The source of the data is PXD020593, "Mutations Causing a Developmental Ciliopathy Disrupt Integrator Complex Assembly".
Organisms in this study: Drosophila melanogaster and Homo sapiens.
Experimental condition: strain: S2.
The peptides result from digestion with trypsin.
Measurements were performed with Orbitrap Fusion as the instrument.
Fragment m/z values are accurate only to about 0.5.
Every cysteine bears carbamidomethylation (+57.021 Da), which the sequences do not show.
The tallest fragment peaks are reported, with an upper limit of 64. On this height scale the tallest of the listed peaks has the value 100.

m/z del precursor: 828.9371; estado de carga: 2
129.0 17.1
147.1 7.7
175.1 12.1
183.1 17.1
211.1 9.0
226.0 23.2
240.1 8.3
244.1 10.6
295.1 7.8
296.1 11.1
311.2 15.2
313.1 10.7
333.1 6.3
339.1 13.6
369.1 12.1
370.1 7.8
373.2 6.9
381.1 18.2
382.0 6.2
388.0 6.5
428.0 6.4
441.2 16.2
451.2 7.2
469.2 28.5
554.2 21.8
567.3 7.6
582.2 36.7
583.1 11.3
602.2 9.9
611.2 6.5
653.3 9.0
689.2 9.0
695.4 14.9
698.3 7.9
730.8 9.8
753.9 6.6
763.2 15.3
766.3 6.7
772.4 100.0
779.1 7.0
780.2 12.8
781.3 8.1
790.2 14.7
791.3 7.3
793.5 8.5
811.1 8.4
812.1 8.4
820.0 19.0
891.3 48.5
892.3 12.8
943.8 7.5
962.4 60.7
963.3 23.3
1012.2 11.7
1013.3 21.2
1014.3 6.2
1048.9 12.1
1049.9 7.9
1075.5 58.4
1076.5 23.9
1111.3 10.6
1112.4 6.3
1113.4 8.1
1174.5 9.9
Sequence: IPGASGVIATTSGNQGAR, very high, 99%
PTMs: none
Chemical formula: C68H117N23O25
Matched intensity: 57%
Source protein: Bobby sox (bbx, O61348)
Protein's organism: Drosophila melanogaster
Measured neutral mass: 1655.860 Da
Order taken from the database: G3-A4, S5-G6, G13-A17
Identified fragments:
- 175.1: y1
- 183.1: a2
- 211.1: b2
- 240.1: a3
- 311.2: a4
- 339.1: b4
- 554.2: a7
- 582.2: b7
- 583.1: b7+i
- 602.2: y6
- 689.2: y7
- 695.4: b8 or y15^2
- 766.3: b9
- 772.4: y17^2
- 790.2: y8
- 791.3: y8+i
- 820.0: p-H2O^2
- 891.3: y9
- 892.3: y9+i
- 962.4: y10
- 963.3: y10+i
- 1075.5: y11
- 1076.5: y11+i
- 1174.5: y12